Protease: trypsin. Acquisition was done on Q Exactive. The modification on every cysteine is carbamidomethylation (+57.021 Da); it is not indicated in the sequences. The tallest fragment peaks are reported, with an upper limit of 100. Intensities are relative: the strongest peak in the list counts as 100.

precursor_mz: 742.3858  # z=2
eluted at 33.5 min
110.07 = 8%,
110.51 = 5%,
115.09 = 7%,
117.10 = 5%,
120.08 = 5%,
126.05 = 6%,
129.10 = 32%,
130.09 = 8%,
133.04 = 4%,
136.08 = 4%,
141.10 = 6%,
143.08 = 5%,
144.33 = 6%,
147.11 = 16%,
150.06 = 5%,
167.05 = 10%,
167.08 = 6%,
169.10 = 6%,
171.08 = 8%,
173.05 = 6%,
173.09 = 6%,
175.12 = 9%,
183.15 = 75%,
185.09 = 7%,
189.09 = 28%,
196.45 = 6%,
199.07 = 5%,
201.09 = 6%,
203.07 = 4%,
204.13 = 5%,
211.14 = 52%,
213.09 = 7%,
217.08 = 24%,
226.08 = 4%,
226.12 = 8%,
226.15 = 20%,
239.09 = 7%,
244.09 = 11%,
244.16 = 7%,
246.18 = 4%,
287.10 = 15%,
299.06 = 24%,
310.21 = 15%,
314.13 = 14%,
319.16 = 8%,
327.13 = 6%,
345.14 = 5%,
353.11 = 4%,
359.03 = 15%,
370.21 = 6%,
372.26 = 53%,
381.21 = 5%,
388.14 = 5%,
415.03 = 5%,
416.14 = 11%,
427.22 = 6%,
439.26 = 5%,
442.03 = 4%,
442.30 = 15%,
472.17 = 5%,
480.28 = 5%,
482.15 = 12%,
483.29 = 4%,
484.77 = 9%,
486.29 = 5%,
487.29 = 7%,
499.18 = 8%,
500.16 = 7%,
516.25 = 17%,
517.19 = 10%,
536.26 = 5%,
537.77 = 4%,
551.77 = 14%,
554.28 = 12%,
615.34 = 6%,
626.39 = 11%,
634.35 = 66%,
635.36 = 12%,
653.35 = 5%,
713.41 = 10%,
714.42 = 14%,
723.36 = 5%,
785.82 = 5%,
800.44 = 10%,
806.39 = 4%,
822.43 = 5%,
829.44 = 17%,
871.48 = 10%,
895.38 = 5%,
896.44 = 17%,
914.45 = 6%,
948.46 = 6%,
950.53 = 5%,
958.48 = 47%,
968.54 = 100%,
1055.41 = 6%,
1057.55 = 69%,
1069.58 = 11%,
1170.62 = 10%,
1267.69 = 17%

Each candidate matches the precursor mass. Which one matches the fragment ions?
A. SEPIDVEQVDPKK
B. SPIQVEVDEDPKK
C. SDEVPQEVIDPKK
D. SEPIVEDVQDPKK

SEPIVEDVQDPKK, candidate D. In terms of matched b and y ions, the counts are 11 for A, 4 for B, 4 for C and 14 for D.

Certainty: 99%
Peak labels: y9 = 1057.55 | y11++ = 634.35 | y3 = 372.26 | y8 = 958.48 | y1-H2O = 129.10 | a2 = 189.09 | b2 = 217.08 | y7 = 829.44 | y11 = 1267.69 | y1 = 147.11 | internal-PIV = 310.21 | b3 = 314.13 | y6 = 714.42 | internal-PIVED = 554.28 | y10 = 1170.62 | y1-NH3 = 130.09 | y4 = 487.29 | b4 = 427.22 | y5 = 615.34 | internal-PIVEDV = 653.35 | internal-EPIV = 439.26 | b2-H2O = 199.07
Probably co-isolated: DGNETPASSPSPVVK, charge 2, m/z 742.86; its peaks: b2 = 173.05 | y2 = 246.18 | b3 = 287.10 | b4 = 416.14 | y4 = 442.30 | b5 = 517.19 | y6 = 626.39 | y7 = 713.41 | y8 = 800.44 | y9 = 871.48 | y10 = 968.54 | y11 = 1069.58